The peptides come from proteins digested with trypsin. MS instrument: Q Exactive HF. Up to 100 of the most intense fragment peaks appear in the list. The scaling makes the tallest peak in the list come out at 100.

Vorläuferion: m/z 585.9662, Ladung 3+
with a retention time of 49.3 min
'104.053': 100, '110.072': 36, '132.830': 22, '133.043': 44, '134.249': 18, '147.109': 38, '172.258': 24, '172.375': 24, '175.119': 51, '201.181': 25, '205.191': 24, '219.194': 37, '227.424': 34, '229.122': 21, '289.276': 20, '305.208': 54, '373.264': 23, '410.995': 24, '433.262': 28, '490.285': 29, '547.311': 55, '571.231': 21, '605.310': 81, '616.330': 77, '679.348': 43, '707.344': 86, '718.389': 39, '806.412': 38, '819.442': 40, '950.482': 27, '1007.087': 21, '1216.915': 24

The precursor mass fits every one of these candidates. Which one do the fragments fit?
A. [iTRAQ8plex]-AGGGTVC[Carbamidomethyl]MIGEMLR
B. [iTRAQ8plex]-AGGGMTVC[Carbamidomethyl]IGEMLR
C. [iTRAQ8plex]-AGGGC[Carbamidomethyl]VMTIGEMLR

Option C, [iTRAQ8plex]-AGGGC[Carbamidomethyl]VMTIGEMLR. The matched b and y ions number 5 for A, 5 for B and 9 for C.

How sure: 99%
Fragment ions:
imm(M): 104.053
b5: 707.344
y5: 605.310
b4: 547.311
y1: 175.119
imm(C(cam)): 133.043
a5: 679.348
y7: 819.442
y6: 718.389
b6: 806.412
b3: 490.285
y8: 950.482